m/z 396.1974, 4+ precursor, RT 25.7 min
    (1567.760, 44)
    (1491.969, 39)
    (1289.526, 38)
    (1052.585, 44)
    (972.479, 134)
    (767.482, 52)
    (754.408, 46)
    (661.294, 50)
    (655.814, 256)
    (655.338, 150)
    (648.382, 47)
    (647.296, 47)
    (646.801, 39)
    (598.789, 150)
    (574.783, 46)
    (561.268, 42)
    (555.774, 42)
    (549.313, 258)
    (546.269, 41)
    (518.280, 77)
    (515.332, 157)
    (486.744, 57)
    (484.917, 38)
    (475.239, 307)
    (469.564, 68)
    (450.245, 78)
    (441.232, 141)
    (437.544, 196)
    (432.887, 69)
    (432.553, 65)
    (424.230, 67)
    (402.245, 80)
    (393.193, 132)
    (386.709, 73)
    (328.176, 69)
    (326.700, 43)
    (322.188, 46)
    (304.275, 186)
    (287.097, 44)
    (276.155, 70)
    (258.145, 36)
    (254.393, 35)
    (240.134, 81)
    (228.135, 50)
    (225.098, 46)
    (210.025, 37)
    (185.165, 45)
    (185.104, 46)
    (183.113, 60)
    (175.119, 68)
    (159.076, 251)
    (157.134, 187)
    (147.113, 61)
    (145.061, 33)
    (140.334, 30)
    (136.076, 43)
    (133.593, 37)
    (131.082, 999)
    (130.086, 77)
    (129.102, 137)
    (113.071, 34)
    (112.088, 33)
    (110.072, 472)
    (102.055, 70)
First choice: SALNSHSMVHIEEK - 99%
Formula: C66H108N20O23S
Calculated mass: 1580.7617 Da
Mass error: -0.8 ppm
Share of listed intensity explained: 60%
Protein match: Zinc finger protein 221 (ZNF221, Q9UK13)
Location: 351-364
Organism: Homo sapiens
Precursor neutral mass: 1580.760 Da
Identified fragments:
a2	131.082
Imm-H	110.072
y12^3	475.239
y11^2	655.814
b2	159.076
y11^3	437.544
y10^2	598.789
y5	655.338
y1-H2O	129.102
y8	972.479
b11^3	393.193
y4	518.280
y1-NH3	130.086
y2	276.155
Imm-E	102.055
y5^2	328.176
y1	147.113
y8^2	486.744
int LN	228.135
y11-NH3^2	647.296
int SH	225.098
y6	754.408
y9-H2O^2	546.269
y11-H2O^2	646.801
y2-H2O	258.145

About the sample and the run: Species sampled: Homo sapiens. The peptides come from proteins digested with trypsin. Spectra were acquired by HCD fragmentation.